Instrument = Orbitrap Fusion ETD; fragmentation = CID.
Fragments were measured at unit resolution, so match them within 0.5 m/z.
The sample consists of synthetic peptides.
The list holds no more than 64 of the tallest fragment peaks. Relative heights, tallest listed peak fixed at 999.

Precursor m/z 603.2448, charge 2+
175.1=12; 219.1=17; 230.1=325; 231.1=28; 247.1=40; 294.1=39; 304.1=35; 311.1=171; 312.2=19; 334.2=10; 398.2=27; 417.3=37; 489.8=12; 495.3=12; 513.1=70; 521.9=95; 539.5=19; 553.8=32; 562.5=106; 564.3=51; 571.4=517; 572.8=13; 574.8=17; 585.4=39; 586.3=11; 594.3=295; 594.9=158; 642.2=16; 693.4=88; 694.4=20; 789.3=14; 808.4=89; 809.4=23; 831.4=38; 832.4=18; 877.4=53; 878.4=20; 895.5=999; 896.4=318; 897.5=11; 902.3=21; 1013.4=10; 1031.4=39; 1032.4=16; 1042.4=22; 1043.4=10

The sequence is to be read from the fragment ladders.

Precursor: m/z 603.2448; charge: 2+; neutral mass: 1204.475 Da.

For the y series, read from the C-terminus and start from water plus a proton (19.018):
y1 175.1: +156.1 = R
y2 304.1: +129.0 = E
y3 417.3: +113.2 = L/I
y4 564.3: +147.0 = maybe F, or M(+15.99)
y5 693.4: +129.1 = E
y6 808.4: +115.0 = D
y7 895.5: +87.1 = S
y8 1042.4: +146.9 = maybe F, or M(+15.99)
From the last y ion to the whole peptide (MH+): 163.1 = Y

b ions read from the N-terminal end; the starting point is a proton (1.007):
b2 311.1: +310.1 = a mass that would fit F + Y, or M(+15.99) + Y
b3 398.2: +87.1 = S
b5 642.2: +244.0 = a mass that would fit D + E, or F + P, or L/I + M, or M(+15.99) + P
b6 789.3: +147.1 = maybe F, or M(+15.99)
b7 902.3: +113.0 = L/I
b8 1031.4: +129.1 = E
From the last b ion to the whole peptide (MH+, less water): 156.1 = R

Sequence with mass gaps: Y<146.9>SDE<147.1>LER. L stands for leucine or isoleucine, which have the same mass.

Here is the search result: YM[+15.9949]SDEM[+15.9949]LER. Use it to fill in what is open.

M[+15.9949] accounts for the 146.9 gap (calc. 147.035).
M[+15.9949] accounts for the 147.1 gap (calc. 147.035).
Total: 1204.474 Da calculated, 1204.475 Da from the precursor.

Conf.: 0.99
Matched peaks: [(175.1, "y1"), (294.1, "b2-NH3"), (304.1, "y2"), (311.1, "b2"), (398.2, "b3"), (417.3, "y3"), (521.9, "y8++"), (564.3, "y4"), (594.3, "prec-H2O++"), (642.2, "b5"), (693.4, "y5"), (694.4, "y5 isotope"), (789.3, "b6"), (808.4, "y6"), (809.4, "y6 isotope"), (877.4, "y7-H2O"), (895.5, "y7"), (896.4, "y7 isotope"), (902.3, "b7"), (1031.4, "b8"), (1032.4, "b8 isotope"), (1042.4, "y8"), (1043.4, "y8 isotope")]